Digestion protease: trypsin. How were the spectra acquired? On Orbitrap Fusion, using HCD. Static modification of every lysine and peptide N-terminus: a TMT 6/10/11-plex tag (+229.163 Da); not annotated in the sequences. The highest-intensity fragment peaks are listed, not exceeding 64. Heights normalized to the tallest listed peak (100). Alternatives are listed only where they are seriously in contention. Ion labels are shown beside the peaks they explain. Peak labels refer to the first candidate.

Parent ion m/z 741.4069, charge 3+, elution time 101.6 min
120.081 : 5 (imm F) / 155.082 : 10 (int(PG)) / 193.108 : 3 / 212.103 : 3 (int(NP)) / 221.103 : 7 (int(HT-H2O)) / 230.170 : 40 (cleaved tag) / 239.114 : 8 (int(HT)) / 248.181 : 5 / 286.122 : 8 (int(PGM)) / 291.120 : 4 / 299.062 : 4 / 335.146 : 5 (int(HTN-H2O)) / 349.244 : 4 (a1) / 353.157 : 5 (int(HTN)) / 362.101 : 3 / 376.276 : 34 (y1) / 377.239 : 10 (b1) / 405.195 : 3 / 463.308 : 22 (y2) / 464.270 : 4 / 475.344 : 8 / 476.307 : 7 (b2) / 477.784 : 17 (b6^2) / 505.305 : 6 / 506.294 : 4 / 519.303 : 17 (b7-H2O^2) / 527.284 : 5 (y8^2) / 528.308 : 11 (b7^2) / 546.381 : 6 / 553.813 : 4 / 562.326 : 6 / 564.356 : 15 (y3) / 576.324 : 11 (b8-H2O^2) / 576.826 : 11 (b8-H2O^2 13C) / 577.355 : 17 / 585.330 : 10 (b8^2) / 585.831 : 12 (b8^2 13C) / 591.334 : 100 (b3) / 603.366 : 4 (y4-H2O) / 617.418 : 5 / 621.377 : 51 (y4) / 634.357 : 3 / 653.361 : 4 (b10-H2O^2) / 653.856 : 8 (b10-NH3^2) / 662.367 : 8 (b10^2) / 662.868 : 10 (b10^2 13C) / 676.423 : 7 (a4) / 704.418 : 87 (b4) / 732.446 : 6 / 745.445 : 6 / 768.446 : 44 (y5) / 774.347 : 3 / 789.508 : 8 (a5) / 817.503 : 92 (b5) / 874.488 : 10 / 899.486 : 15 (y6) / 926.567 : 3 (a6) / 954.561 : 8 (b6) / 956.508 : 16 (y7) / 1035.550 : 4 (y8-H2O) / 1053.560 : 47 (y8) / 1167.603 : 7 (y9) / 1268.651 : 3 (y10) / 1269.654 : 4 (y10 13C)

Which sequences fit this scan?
{"FVDIIHTNPGMFGTSK": 0.99}

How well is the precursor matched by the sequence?
Theoretical m/z 741.4063; mass error +0.8 ppm.

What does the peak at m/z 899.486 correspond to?
That's y6 at m/z 899.486, in other words the last 6 residues (MFGTSK), charge 1+.

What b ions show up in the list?
b1, b2, b3, b4, b5, b6, b7, b8 and b10.

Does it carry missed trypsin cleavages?
Zero.